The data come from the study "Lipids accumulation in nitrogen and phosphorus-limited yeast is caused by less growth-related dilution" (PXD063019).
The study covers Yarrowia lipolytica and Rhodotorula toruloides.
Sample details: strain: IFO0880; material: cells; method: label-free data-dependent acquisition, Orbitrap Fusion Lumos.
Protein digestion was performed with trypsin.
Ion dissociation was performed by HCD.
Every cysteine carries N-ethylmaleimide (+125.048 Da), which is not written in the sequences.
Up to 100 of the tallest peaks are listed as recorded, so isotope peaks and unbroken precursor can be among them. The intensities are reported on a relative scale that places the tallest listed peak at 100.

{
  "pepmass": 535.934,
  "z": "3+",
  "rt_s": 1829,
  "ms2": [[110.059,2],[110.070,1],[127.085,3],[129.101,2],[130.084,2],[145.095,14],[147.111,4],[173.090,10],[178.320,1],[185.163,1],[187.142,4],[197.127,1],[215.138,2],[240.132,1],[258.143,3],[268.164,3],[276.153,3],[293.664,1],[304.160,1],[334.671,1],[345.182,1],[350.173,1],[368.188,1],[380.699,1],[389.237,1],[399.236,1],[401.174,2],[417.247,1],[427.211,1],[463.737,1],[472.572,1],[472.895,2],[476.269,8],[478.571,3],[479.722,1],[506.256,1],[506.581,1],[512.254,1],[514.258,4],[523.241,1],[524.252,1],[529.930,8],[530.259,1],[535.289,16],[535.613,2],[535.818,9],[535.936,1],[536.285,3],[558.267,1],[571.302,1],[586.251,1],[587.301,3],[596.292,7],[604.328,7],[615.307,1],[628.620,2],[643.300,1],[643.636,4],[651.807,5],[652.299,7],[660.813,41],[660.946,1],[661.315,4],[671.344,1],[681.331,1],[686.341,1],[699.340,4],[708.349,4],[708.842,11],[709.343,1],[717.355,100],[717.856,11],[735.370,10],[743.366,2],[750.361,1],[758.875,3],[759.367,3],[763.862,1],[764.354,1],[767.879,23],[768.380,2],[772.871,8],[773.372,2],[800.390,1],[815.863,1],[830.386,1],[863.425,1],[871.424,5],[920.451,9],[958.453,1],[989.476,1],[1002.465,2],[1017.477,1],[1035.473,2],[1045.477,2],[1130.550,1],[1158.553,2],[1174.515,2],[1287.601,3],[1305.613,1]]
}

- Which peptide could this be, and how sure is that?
  ATIERDGQMQSLEK, high, 99%

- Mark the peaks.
  129.101 [y1-H2O]; 130.084 [y1-NH3]; 145.095 [a2]; 147.111 [y1]; 173.090 [b2]; 187.142 [internal TI-CO]; 197.127 [internal TI-H2O]; 215.138 [internal TI]; 258.143 [y2-H2O]; 268.164 [b3-H2O]; 276.153 [y2]; 293.664 [y5-H2O++]; 334.671 [b6-H2O++]; 368.188 [y6++]; 389.237 [y3]; 399.236 [internal IER]; 401.174 [internal ERD]; 427.211 [b8-H2O++]; 476.269 [y4]; 478.571 [y12+++]; 512.254 [y13+++]; 514.258 [internal IERD]; 529.930 [precursor-H2O+++]; 530.259 [precursor-H2O+++ isotope]; 535.936 [precursor+++]; 587.301 [y5-NH3]; 596.292 [y10++]; 604.328 [y5]; 651.807 [y11-H2O++]; 652.299 [y11-NH3++]; 660.813 [y11++]; 661.315 [y11++ isotope]; 686.341 [b6]; 708.349 [y12-H2O++]; 708.842 [y12-NH3++]; 709.343 [y12-NH3++ isotope]; 717.355 [y12++]; 717.856 [y12++ isotope]; 735.370 [y6]; 743.366 [b7]; 758.875 [y13-H2O++]; 759.367 [y13-NH3++]; 767.879 [y13++]; 768.380 [y13++ isotope]; 863.425 [y7]; 871.424 [b8]; 920.451 [y8]; 1002.465 [b9]; 1017.477 [y9-H2O]; 1035.473 [y9]